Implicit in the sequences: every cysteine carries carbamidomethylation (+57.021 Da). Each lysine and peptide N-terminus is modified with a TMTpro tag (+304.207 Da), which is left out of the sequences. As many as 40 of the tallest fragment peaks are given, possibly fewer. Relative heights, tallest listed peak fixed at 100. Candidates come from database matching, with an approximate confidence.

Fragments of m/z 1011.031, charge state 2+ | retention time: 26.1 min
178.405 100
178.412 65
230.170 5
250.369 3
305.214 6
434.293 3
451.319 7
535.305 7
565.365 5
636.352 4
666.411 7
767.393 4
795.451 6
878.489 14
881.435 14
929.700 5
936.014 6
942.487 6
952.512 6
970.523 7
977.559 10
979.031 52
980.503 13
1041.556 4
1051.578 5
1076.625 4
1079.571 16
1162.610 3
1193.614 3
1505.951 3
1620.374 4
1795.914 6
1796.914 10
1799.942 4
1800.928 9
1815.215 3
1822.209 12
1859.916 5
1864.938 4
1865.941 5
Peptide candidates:
1. TETMNVVM[Oxidation]ETNK | secure, 99%
Backbone bonds with an ion: 10 of 11; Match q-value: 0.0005; Source protein: Nucleoprotein TPR (TPR, P12270); Protein positions: 1266-1277; Species: Homo sapiens; Stretches of unproven order: T1-E2
Assignments:
- 979.03: precursor-CH4SO++
- 1079.57: b(7)+
- 881.44: b(5)+
- 878.49: y(5)-CH4SO+
- 980.50: b(6)+
- 977.56: y(6)-CH4SO+
- 451.32: y(1)+
- 535.31: b(2)+
- 666.41: y(3)+
- 952.51: a(6)+
- 795.45: y(4)+
- 305.21: tag ion
- 942.49: y(5)+
- 1051.58: a(7)+
- 565.37: y(2)+
- 767.39: b(4)+
- 636.35: b(3)+
- 1041.56: y(6)+
- 1076.63: y(7)-CH4SO+
- 1162.61: b(8)-CH4SO+
- 434.29: y(1)-NH3+

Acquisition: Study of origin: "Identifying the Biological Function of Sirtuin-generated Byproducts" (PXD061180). The biological source of the sample is Homo sapiens. The sample: strain: HCT116; material: cell lysate; extract: soluble fraction after 48-58 °C heat gradient; multiplexed treatments: water control, O-acetyl-ADP-ribose, ADP-ribose, nicotinamide, NAD, AMP (1 mM each). Protein cleavage by trypsin. Mass spectrometer Orbitrap Fusion Lumos, fragmentation HCD.